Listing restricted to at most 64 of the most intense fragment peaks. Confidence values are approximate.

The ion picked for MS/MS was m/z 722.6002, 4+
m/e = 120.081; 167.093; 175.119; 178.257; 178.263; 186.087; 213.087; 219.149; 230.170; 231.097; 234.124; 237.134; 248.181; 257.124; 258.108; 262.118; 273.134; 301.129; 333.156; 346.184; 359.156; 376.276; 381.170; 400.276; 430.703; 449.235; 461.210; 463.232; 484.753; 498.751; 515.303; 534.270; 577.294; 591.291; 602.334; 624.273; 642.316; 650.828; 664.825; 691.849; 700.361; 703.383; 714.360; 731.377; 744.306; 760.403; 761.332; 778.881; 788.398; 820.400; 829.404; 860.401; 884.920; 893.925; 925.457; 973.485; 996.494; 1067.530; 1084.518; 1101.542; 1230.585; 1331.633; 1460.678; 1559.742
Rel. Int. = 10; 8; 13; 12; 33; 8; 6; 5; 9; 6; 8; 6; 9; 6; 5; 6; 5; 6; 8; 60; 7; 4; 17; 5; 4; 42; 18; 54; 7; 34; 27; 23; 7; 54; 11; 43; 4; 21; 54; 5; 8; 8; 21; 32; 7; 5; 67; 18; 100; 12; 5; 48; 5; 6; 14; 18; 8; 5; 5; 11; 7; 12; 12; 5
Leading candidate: [TMT6plex]-GIDSEGHAANFVETEQIVHYN[Deamidated]GNR
Reliability: secure, 99%
PTMs: a TMT 6/10/11-plex tag on the N-terminus and deamidation on N21
Molecular formula: C121[13C]4H188N35[15N]O43
Theoretical neutral mass: 2886.3736 Da
Mass error: -0.6 ppm
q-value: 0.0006
Neutral mass: 2886.372 Da
Residues whose order the peaks leave open: G1-I2, G22-N23
Peak annotations: 120.081 [imm F] | 175.119 [y1] | 186.087 [internal-AN] | 213.087 [internal-ET-H2O] | 230.170 [intact tag] | 231.097 [internal-ET] | 234.124 [internal-NF-CO] | 237.134 [internal-VH] | 257.124 [internal-AAN] | 258.108 [internal-EQ] | 262.118 [internal-NF] | 273.134 [internal-HY-CO] | 301.129 [internal-HY] | 333.156 [internal-ANF] | 346.184 [y3] | 359.156 [internal-TEQ] | 381.170 [y6++] | 400.276 [b2] | 430.703 [y7++] | 461.210 [y4] | 463.232 [b7++] | 498.751 [b8++] | 515.303 [b3] | 534.270 [b9++] | 591.291 [b10++] | 602.334 [b4] | 624.273 [y5] | 664.825 [b11++] | 703.383 [a5] | 714.360 [b12++] | 731.377 [b5] | 744.306 [y6-NH3] | 760.403 [a6] | 761.332 [y6] | 778.881 [b13++] | 788.398 [b6] | 820.400 [b14-H2O++] | 829.404 [b14++] | 860.401 [y7] | 884.920 [b15-H2O++] | 893.925 [b15++] | 925.457 [b7] | 973.485 [y8] | 996.494 [b8] | 1067.530 [b9] | 1084.518 [y9-NH3] | 1101.542 [y9] | 1230.585 [y10] | 1331.633 [y11] | 1460.678 [y12] | 1559.742 [y13]

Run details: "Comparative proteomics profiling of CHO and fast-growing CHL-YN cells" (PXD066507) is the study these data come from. Source species: Cricetulus griseus. The sample: tmt channels: CHO-K1-IgG cells, CHL-YN-IgG cells, lung tissue (triplicates); fraction: 23. The peptides come from proteins digested with trypsin. Fragment spectra were generated by HCD and measured on Orbitrap Fusion Lumos.